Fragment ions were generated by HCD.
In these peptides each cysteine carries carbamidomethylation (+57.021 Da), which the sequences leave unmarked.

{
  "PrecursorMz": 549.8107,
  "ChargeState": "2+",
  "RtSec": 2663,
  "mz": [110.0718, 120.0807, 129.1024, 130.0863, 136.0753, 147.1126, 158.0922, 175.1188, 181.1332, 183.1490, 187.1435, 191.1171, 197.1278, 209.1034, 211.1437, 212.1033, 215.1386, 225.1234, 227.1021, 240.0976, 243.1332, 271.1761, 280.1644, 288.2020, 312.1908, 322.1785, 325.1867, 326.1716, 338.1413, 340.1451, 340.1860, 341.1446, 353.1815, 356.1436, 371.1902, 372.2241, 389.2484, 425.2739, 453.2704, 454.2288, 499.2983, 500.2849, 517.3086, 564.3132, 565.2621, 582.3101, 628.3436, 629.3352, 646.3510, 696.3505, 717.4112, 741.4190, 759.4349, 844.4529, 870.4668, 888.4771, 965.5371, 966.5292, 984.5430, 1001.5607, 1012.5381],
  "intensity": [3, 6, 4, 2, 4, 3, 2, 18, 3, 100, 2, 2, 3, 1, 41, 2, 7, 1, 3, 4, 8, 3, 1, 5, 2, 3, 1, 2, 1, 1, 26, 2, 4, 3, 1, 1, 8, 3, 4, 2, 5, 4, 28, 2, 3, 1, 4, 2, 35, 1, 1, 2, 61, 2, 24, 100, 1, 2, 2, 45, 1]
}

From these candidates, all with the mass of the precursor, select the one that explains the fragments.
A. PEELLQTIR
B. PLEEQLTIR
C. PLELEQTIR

The answer is C, PLELEQTIR.

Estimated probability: 0.99
Peak identities: y1-NH3 at 158.0922, y1 at 175.1188, a2 at 183.1490, internal-TI-CO at 187.1435, internal-TI-H2O at 197.1278, b2 at 211.1437, internal-TI at 215.1386, internal-LE-H2O at 225.1234, internal-LE at 243.1332, y2-NH3 at 271.1761, y2 at 288.2020, a3 at 312.1908, b3-H2O at 322.1785, b3 at 340.1860, internal-LEQ-H2O at 353.1815, internal-LEQ at 371.1902, y3-NH3 at 372.2241, y3 at 389.2484, a4 at 425.2739, b4 at 453.2704, y4-H2O at 499.2983, y4-NH3 at 500.2849, y4 at 517.3086, b5 at 582.3101, y5-H2O at 628.3436, y5 at 646.3510, y6-H2O at 741.4190, y6 at 759.4349, y7-H2O at 870.4668, y7 at 888.4771, y8-NH3 at 984.5430, y8 at 1001.5607